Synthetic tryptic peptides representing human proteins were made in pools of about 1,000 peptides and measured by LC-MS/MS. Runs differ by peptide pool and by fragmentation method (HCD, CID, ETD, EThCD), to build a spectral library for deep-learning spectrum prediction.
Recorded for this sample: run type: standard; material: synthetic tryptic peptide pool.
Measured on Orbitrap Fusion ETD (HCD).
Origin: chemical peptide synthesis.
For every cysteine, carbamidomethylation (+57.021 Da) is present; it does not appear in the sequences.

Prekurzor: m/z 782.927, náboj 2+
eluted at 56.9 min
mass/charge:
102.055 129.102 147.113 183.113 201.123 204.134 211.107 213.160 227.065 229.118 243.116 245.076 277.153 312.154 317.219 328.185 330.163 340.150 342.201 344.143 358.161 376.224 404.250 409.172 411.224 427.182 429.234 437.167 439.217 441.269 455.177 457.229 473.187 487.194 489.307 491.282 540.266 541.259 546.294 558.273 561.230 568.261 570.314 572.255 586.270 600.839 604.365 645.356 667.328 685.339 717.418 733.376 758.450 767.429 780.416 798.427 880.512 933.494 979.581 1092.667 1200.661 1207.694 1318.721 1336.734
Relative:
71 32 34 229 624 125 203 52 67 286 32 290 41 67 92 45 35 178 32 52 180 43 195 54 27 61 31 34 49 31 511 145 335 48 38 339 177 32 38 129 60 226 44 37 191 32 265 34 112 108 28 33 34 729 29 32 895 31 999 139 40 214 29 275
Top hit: EVEDIVIYLSSLGK (prob. 99%)
Modified residues: none
Peak annotations: 102.055 a1, 129.102 y1-H2O, 147.113 y1, 201.123 a2, 204.134 y2, 211.107 b2-H2O, 213.160 int(IV), 227.065 int(ED-H2O), 229.118 b2, 245.076 int(ED), 277.153 int(IY), 317.219 y3, 328.185 int(DIV), 330.163 a3, 340.150 b3-H2O, 344.143 int(VED), 358.161 b3, 376.224 int(VIY), 404.250 y4, 441.269 int(DIVI), 455.177 b4-H2O, 457.229 int(VEDI), 473.187 b4, 489.307 int(IVIY), 491.282 y5, 558.273 a5, 568.261 b5-H2O, 586.270 b5, 604.365 y6, 667.328 b6-H2O, 685.339 b6, 767.429 y7, 780.416 b7-H2O, 798.427 b7, 880.512 y8, 979.581 y9, 1092.667 y10, 1207.694 y11, 1318.721 y12-H2O, 1336.734 y12